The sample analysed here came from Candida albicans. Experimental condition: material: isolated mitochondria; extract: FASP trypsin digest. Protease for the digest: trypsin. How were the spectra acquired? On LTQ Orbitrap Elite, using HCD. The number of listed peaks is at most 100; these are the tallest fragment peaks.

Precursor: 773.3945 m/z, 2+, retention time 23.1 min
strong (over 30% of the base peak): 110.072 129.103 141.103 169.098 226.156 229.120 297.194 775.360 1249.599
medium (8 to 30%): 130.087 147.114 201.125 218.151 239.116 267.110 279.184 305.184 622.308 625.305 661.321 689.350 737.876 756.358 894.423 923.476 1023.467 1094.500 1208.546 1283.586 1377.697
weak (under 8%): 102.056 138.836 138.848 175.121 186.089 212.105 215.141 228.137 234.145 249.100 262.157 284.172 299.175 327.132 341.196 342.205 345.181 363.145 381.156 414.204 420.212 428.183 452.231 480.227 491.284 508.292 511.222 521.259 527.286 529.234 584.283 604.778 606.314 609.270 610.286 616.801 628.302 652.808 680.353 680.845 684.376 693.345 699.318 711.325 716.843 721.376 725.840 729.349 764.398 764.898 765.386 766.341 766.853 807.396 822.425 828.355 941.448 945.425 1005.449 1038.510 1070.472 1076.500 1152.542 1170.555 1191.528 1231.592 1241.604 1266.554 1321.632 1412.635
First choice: APKPNDTTVTTDSAK
Est. probability: 99%
Elemental formula: C64H108N18O26; Error: +4.0 ppm; Explained intensity: 60%; Protein: Uncharacterized protein (CAALFM_CR09330CA, A0A1D8PTZ1); Species: Candida albicans; Measured neutral mass: 1544.774 Da
Fragment matches: 129.103 y(1)-H2O; 130.087 y(1)-NH3; 141.103 a(2); 147.114 y(1); 169.098 b(2); 201.125 y(2)-NH3; 212.105 int PN; 218.151 y(2); 226.156 int PK; 279.184 b(3)-H2O; 297.194 b(3); 305.184 y(3); 327.132 int PND; 420.212 y(4); 428.183 int PNDT; 508.292 b(5); 521.259 y(5); 622.308 y(6); 625.305 y(12)²⁺; 628.302 int PNDTTV; 689.350 y(13)²⁺; 721.376 y(7); 737.876 y(14)²⁺; 764.398 parent-H2O²⁺; 764.898 parent-H2O²⁺ 13C; 822.425 y(8); 923.476 y(9); 1038.510 y(10); 1152.542 y(11); 1231.592 y(12)-H2O; 1241.604 b(12); 1249.599 y(12); 1377.697 y(13)